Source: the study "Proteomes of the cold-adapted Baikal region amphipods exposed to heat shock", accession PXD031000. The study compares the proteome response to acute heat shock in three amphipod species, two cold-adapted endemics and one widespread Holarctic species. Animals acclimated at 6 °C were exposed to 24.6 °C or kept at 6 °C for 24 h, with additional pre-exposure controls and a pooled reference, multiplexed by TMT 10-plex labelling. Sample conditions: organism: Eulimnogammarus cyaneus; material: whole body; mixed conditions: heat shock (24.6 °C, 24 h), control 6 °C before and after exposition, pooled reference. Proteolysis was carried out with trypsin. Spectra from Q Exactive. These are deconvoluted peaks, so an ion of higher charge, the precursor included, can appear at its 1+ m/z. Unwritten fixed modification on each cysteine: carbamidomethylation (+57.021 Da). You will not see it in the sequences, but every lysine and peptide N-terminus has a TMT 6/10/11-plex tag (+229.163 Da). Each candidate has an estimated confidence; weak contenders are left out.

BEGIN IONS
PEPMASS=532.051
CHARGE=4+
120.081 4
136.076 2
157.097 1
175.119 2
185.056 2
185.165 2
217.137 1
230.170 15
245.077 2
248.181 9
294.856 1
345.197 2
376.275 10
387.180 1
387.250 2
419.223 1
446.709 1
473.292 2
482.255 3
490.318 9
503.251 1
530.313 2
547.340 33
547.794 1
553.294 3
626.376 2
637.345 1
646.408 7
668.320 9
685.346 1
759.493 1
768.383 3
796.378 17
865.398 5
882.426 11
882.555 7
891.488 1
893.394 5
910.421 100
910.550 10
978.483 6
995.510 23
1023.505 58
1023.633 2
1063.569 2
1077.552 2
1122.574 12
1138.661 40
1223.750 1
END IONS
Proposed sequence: DHADQNIVIMLVGNK (99%)
PTMs: only the fixed ones
Elemental formula: C87[13C]8H159N23[15N]2O27S
Order not fixed by the main ion series: I9-M10
Fragment ions: [(910.421, "b6"), (1023.505, "b7"), (547.340, "y3"), (995.510, "a7"), (796.378, "b5"), (230.170, "cleaved tag"), (1122.574, "b8"), (882.426, "a6"), (376.275, "y1"), (668.320, "b4"), (490.318, "y2"), (646.408, "y4"), (893.394, "b6-NH3"), (768.383, "a5"), (482.255, "b2"), (553.294, "b3"), (473.292, "y2-NH3"), (530.313, "y3-NH3"), (345.197, "b1"), (446.709, "b6-H2O(2+)"), (759.493, "y5"), (503.251, "b7-H2O(2+)"), (157.097, "int. VG")]